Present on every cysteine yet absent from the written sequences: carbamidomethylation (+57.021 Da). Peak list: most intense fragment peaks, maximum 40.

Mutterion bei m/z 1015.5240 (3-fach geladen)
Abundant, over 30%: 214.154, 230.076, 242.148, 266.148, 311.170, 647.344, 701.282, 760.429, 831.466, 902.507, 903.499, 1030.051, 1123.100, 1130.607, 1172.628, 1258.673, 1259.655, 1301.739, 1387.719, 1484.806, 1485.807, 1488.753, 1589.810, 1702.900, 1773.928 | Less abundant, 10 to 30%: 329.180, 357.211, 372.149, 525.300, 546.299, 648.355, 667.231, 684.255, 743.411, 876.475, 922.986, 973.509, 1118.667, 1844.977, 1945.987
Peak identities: 546.299 = y4; 647.344 = y5; 760.429 = y6; 831.466 = y7; 902.507 = y8; 1130.607 = y10; 1258.673 = y11; 1387.719 = y12; 1488.753 = y13; 1589.810 = y14; 1702.900 = y15; 1773.928 = y16; 1844.977 = y17; 922.986 = y17 2+; 1945.987 = y18; 973.509 = y18 2+; 1030.051 = y19 2+; 1123.100 = y21 2+; 1172.628 = y22 2+; 372.149 = b4; 701.282 = b7; 743.411 = y6-NH3; 684.255 = b7-NH3; 230.076 = int(ND); 311.170 = int(LTN-H2O); 329.180 = int(LTN); 357.211 = int(LTAA)
Sequence: AANDSNQVSVLTAALTTEQDIAALTNERK (confident)
Mods: none
Bonds covered: 18 of 28
Taxon: Phaeodactylum tricornutum
Measured neutral mass: 3043.550 Da

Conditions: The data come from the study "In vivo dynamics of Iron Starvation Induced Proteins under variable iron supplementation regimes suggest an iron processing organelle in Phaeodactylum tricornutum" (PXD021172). Organism: Phaeodactylum tricornutum. Sample conditions: material: cells. Protease used: trypsin. Data acquired on Q Exactive Plus.